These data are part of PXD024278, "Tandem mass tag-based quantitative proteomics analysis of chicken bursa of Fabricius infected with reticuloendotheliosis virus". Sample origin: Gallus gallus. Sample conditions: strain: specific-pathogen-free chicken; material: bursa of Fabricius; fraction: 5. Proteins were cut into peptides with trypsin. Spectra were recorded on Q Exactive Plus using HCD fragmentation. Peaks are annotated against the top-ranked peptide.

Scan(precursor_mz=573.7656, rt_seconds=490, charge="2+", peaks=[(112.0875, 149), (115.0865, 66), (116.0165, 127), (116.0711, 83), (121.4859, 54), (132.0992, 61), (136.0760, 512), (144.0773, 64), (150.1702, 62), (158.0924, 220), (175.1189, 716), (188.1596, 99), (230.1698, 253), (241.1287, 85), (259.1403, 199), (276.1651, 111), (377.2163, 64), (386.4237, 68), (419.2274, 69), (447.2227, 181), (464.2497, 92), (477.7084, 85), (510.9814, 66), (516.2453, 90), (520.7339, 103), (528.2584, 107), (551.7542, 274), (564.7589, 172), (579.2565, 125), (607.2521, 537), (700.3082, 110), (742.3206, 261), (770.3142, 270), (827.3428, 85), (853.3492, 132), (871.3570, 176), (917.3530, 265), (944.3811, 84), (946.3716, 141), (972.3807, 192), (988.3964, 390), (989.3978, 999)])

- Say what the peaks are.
  112.0875: immonium R-NH3 | 136.0760: immonium Y | 158.0924: y1-NH3 | 175.1189: y1 | 230.1698: cleaved tag | 259.1403: y2-NH3 | 276.1651: y2 | 377.2163: y3 | 419.2274: a2 | 447.2227: b2 | 564.7589: precursor-H2O(2+) | 579.2565: a3 | 607.2521: b3 | 700.3082: y5 | 742.3206: a4 | 770.3142: b4 | 853.3492: b5-H2O | 871.3570: b5

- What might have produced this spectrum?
  [+229.1629]-GC[+57.0215]C[+57.0215]YTTR
Reliability: 98%

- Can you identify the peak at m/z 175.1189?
  The m/z 175.1189 peak is y1, meaning the last residue (R), charge 1+.

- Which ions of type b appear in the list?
  b2, b3, b4 and b5.

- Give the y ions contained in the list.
  y1, y2, y3 and y5.